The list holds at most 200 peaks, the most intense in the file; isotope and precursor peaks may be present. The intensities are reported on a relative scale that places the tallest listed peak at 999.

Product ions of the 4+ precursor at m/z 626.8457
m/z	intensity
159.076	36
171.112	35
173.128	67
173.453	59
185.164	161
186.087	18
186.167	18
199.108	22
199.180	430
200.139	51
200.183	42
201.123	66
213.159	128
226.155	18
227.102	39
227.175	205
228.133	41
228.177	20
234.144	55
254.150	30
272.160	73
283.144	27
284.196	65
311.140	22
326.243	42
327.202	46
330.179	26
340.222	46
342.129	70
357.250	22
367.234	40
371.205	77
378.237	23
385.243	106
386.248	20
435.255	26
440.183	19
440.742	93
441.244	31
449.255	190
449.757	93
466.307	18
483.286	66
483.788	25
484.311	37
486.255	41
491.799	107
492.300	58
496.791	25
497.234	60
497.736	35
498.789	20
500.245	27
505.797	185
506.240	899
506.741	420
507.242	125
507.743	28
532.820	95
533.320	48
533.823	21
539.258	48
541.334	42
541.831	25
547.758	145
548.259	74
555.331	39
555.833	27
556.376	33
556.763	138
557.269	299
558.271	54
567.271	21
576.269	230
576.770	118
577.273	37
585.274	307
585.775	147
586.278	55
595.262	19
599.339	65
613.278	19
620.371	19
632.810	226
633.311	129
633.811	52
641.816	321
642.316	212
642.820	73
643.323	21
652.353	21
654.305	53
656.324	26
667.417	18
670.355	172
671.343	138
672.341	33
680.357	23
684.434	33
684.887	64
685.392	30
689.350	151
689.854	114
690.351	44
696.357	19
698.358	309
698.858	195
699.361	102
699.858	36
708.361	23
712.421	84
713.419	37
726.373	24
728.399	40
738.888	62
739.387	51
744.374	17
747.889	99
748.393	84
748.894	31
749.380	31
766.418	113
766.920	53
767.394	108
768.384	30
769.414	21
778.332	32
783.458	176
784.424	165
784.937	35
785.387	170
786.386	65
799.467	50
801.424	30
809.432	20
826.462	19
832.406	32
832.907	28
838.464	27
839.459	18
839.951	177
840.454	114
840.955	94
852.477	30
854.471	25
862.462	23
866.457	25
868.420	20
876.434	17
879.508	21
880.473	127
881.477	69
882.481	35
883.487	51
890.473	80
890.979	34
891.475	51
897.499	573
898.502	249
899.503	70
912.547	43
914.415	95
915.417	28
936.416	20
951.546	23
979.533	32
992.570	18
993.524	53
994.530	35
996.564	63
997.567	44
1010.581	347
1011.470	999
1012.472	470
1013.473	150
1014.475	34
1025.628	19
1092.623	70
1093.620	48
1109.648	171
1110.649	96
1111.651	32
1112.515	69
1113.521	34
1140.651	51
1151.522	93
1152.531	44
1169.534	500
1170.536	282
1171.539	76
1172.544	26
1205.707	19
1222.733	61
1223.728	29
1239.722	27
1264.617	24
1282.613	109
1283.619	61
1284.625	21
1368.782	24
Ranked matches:
  ILKEDLANLVIIGTPEDIGEHSK | 99%
Modified residues: none
Elemental formula: C111H186N28O37
Calculated monoisotopic mass: 2503.3534 Da
Bonds covered: 18 of 22
Protein: Phosphate acetyltransferase (pta, A0ABV1D5M5)
Order not shown by the fragments: K3-E4, E16-D17, S22-K23
Ion assignments: GT internal 159.076; IG internal 171.112; LV-CO internal 185.164; AN internal 186.087; LV-CO internal isotope 186.167; TP internal 199.108; a2 199.180; NL-CO internal 200.139; a2 isotope 200.183; LV internal 213.159; PE internal 227.102; b2 227.175; NL internal 228.133; b2 isotope 228.177; y2 234.144; IGT-H2O internal 254.150; IGT internal 272.160; IIG internal 284.196; LVI internal 326.243; NLV internal 327.202; PED internal 342.129; y3 371.205; IIGT internal 385.243; IIGT internal isotope 386.248; b8-NH3^2 440.742; b8-NH3^2 isotope 441.244; b8^2 449.255; b8^2 isotope 449.757; b4-H2O 466.307; b4 484.311; LKED internal 486.255; b9-H2O^2 496.791; y9-H2O^2 497.234; y9-H2O^2 isotope 497.736; y4 500.245; b9^2 505.797; y9^2 506.240; y9^2 isotope 506.741; y9^2 2nd isotope 507.242; y9^2 3rd isotope 507.743; y5-H2O 539.258; y10-H2O^2 547.758; y10-H2O^2 isotope 548.259; b10^2 555.331; b10^2 isotope 555.833; y10^2 556.763; y5 557.269; y5 isotope 558.271; y11-H2O^2 576.269; y11-H2O^2 isotope 576.770; y11-H2O^2 2nd isotope 577.273; y11^2 585.274; y11^2 isotope 585.775; y11^2 2nd isotope 586.278; b5 599.339; y12-H2O^2 632.810; y12-H2O^2 isotope 633.311; y12-H2O^2 2nd isotope 633.811; y12^2 641.816; y12^2 isotope 642.316; y12^2 2nd isotope 642.820; y12^2 3rd isotope 643.323; y6 670.355; y13-H2O^2 689.350; y13-H2O^2 isotope 689.854; y13-H2O^2 2nd isotope 690.351; y13^2 698.358; y13^2 isotope 698.858; y13^2 2nd isotope 699.361; y13^2 3rd isotope 699.858; b6 712.421; b6 isotope 713.419; y14-H2O^2 738.888; y14-H2O^2 isotope 739.387; y14^2 747.889; y14^2 isotope 748.393; y14^2 2nd isotope 748.894; b7 783.458; b8-NH3 880.473; b8-NH3 isotope 881.477; b8-NH3 2nd isotope 882.481; b8 897.499; b8 isotope 898.502; b8 2nd isotope 899.503; y8 914.415; y8 isotope 915.417; b9-H2O 992.570; b9 1010.581; y9 1011.470; y9 isotope 1012.472; y9 2nd isotope 1013.473; y9 3rd isotope 1014.475; b10-NH3 1092.623; b10-NH3 isotope 1093.620; b10 1109.648; b10 isotope 1110.649; b10 2nd isotope 1111.651; y10 1112.515; y10 isotope 1113.521; y11-H2O 1151.522; y11-H2O isotope 1152.531; y11 1169.534; y11 isotope 1170.536; y11 2nd isotope 1171.539; y11 3rd isotope 1172.544; b11-NH3 1205.707; b11 1222.733; b11 isotope 1223.728; y12-H2O 1264.617; y12 1282.613; y12 isotope 1283.619; y12 2nd isotope 1284.625

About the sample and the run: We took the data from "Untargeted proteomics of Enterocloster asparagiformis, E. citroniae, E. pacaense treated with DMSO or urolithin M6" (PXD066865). The protease here was trypsin. Instrument | Orbitrap Fusion.